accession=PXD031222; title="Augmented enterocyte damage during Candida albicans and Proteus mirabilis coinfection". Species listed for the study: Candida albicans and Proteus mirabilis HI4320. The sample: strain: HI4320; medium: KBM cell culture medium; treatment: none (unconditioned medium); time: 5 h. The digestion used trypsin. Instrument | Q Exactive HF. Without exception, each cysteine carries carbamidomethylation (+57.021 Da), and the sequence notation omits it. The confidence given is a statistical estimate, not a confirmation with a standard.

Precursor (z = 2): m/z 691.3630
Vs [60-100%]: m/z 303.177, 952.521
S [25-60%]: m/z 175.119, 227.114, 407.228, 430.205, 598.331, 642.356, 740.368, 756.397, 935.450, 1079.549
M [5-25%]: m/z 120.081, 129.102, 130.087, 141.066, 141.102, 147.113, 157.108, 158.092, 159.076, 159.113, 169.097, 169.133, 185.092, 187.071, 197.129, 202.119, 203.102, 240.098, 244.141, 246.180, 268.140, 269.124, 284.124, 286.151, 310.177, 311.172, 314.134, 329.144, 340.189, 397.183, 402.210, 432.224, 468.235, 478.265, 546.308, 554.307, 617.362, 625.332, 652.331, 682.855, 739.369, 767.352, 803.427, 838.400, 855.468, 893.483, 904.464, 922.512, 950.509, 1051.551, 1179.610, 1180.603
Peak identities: 175.119 [y1] | 303.177 [y2] | 432.224 [y3] | 642.356 [y5] | 756.397 [y6] | 855.468 [y7] | 952.521 [y8] | 598.331 [y10^2] | 187.071 [b2] | 430.205 [b4] | 740.368 [b7] | 950.509 [b9] | 1079.549 [b10] | 157.108 [y1-H2O] | 158.092 [y1-NH3] | 286.151 [y2-NH3] | 625.332 [y5-NH3] | 739.369 [y6-NH3] | 159.076 [a2] | 402.210 [a4] | 922.512 [a9] | 1051.551 [a10] | 682.855 [parent-NH3^2] | 169.133 [internal PV-CO] | 197.129 [internal PV] | 244.141 [internal SR] | 311.172 [internal PVN] | 340.189 [internal PLE]
Rank 1: GESRPVNPLEQR, probability 99%
PTMs: none; Molecular formula: C57H96N20O20; Calculated monoisotopic mass: 1380.7110 Da; Precursor error: +0.3 ppm; Bonds covered: 8 of 11; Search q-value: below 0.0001; Protein match: Bifunctional protein HldE (hldE, B4EW46); Residues: 385-396; Species: Proteus mirabilis; Measured neutral mass: 1380.711 Da
Another precursor seems to contribute: VSTGTPADSSAPYK (2+), giving 147.113 [y1] | 310.177 [y2] | 407.228 [y3] | 478.265 [y4] | 652.331 [y6] | 767.352 [y7] | 838.400 [y8] | 935.450 [y9]